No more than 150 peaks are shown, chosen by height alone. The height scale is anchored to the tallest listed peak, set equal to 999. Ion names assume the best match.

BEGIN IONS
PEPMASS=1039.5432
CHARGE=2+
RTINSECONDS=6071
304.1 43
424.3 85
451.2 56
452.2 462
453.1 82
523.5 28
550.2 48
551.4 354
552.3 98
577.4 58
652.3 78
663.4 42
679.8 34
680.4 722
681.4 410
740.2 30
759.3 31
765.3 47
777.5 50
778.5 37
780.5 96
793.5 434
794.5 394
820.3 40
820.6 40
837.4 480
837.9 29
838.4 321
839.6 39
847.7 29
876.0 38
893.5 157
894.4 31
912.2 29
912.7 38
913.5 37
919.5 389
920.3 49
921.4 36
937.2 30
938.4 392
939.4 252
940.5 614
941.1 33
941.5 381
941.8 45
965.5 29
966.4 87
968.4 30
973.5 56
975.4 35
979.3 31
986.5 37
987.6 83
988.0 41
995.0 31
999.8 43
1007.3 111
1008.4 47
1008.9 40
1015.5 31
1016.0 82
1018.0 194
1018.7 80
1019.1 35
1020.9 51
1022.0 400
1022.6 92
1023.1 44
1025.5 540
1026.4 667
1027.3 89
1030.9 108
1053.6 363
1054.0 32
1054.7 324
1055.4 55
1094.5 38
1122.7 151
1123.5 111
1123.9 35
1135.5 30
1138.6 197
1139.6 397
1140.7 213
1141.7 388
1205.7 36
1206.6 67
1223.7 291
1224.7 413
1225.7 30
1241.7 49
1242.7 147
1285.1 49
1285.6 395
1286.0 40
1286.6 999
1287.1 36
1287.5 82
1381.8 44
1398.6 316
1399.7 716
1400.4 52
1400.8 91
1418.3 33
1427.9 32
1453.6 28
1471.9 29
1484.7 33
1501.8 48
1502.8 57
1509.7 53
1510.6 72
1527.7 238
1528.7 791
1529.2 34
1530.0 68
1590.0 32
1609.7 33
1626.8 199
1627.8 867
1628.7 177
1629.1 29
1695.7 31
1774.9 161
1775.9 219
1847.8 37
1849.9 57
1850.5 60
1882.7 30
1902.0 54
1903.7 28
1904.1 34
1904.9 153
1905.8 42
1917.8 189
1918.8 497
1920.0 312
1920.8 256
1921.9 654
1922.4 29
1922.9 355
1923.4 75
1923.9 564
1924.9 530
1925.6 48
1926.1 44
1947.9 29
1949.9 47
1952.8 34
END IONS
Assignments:
304.1	y2
577.4	y5
740.2	y6
837.4	y7
938.4	y8
1025.5	y9
1138.6	y10
1285.6	y11
1398.6	y12
1527.7	y13
1626.8	y14
452.2	b1
551.4	b2
680.4	b3
793.5	b4
940.5	b5
1053.6	b6
1241.7	b8
1501.8	b10
1774.9	b13
1904.1	b14
1509.7	y13-18
1122.7	b7-18
1223.7	b8-18
424.3	a1
652.3	a3
453.1	b1 13C
552.3	b2 13C
681.4	b3 13C
939.4	y8 13C
1123.5	b7-18 13C
1775.9	b13 13C
Shortlist:
* (+304.21)-FVEIFLSTPYSGEER - 99%
Modified residues: a TMTpro tag on the N-terminus | Calculated mass: 2077.0693 Da | Share of listed intensity explained: 33% | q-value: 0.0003 | Protein match: Ribose-5-phosphate isomerase B (KY5_2756c, A0A291Q8M2) | Order taken from the database: S11-E13

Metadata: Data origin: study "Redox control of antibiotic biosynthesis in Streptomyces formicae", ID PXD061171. Biological source: Streptomyces formicae. Experimental condition: material: whole-cell biomass; medium: SFM agar; time: 5 days growth. Proteins were subjected to digestion with trypsin. Instrument and fragmentation method: Orbitrap Eclipse, CID. Expect fragment mass errors of up to 0.5 m/z.